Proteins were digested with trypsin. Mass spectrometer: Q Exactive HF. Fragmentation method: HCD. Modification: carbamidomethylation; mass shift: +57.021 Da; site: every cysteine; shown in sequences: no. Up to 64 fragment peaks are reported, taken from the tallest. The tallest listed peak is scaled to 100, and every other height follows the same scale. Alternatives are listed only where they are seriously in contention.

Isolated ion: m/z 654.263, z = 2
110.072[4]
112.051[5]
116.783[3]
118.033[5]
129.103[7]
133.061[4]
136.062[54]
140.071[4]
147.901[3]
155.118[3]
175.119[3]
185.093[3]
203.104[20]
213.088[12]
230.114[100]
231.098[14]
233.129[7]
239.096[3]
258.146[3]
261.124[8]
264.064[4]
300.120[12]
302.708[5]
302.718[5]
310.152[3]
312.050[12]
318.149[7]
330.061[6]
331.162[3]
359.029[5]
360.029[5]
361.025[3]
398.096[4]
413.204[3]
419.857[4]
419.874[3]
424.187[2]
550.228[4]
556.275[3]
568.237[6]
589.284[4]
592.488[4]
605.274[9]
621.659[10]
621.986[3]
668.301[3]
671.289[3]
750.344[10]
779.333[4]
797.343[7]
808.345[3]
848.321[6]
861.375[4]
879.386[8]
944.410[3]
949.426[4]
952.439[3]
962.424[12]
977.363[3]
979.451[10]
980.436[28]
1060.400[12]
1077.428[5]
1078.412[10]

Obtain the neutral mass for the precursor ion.
The calculation (m/z − 1.00728) × 2 returns 1306.511 Da.

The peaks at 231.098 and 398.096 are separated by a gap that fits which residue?
Gap 166.998: serine (S) with phosphorylation, residue mass 166.998.

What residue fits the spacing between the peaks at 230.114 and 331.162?
Here the gap is 101.048, a match for threonine (T) with its residue mass of 101.048.

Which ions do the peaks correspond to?
133.061 (y1 +N), 230.114 (y2 +P), 331.162 (y3 +T), 668.301 (y6 +EHA), 797.343 (y7 +E), 1077.428 (y9 +S[+79.9663]I), 231.098 (b2 +TE), 398.096 (b3 +S[+79.9663]), 977.363 (b8), 1078.412 (b9 +T), 261.124 (y5-H2O 2+), 779.333 (y7-H2O), 979.451 (y9-H3PO4), 213.088 (b2-H2O), 300.120 (b3-H3PO4), 413.204 (b4-H3PO4), 671.289 (b6-H3PO4), 808.345 (b7-H3PO4), 879.386 (b8-H3PO4), 980.436 (b9-H3PO4), 1060.400 (b9-H2O), 203.104 (a2), 605.274 (p-H3PO4 2+), 310.152 (internal HAT), 110.072 (Imm-H)

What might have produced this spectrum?
  TES[+79.9663]IEEHATPN: 99%